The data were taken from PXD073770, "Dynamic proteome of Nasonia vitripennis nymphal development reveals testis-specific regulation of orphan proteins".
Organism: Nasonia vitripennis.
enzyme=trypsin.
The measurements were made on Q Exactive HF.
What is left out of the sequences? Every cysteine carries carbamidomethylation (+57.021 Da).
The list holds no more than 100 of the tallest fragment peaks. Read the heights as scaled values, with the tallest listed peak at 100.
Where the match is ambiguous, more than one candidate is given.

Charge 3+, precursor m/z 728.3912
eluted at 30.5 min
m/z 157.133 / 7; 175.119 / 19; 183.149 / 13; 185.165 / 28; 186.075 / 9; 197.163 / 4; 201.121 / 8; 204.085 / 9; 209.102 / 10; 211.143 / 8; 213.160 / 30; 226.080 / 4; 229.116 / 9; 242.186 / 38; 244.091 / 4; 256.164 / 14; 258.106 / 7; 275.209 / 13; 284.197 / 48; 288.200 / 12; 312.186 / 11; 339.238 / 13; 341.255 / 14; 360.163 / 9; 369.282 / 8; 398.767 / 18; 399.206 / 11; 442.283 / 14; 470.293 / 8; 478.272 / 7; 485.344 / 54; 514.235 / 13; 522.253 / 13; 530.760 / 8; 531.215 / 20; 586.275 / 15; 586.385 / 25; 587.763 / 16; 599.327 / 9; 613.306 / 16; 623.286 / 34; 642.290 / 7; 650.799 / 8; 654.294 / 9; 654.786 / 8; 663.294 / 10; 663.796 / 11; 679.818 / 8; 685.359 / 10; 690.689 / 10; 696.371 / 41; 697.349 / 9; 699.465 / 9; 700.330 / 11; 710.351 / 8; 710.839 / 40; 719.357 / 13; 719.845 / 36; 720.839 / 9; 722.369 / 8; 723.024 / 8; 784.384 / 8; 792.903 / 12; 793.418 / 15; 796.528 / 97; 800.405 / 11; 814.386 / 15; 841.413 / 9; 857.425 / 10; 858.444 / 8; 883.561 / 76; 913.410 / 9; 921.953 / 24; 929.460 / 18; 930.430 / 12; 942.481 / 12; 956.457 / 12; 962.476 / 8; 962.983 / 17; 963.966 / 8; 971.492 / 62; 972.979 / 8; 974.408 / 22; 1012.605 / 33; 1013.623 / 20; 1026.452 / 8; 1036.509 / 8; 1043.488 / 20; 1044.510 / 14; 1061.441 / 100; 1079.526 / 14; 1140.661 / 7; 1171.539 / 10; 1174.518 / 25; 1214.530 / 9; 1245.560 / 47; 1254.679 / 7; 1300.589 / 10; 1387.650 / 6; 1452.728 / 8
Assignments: y2 = 275.21, y4 = 485.34, y5 = 586.39, y6 = 699.47, y7 = 796.53, y7^2+ = 398.77, y8 = 883.56, y8^2+ = 442.28, y9 = 1012.61, y10 = 1140.66, y14^2+ = 792.90, y15^2+ = 857.43, y16^2+ = 921.95, y17^2+ = 971.49, y18^3+ = 690.69, b2 = 242.19, b3 = 341.26, b4 = 470.29, b7 = 800.41, b8 = 929.46, b9 = 1043.49, b9^2+ = 522.25, b10 = 1171.54, b10^2+ = 586.28, b11 = 1300.59, b11^2+ = 650.80, b12 = 1387.65, y17-H2O^2+ = 962.48, y17-NH3^2+ = 962.98, b11-NH3^2+ = 642.29, b15-NH3^2+ = 841.41, internal PIK = 339.24
Suggested sequence: IKVEESNENQESPITPIKK (0.99)
Chemical formula: C94H159N25O34; Error: +1.7 ppm; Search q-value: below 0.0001; Order taken from the database: S6-N7, P16-I17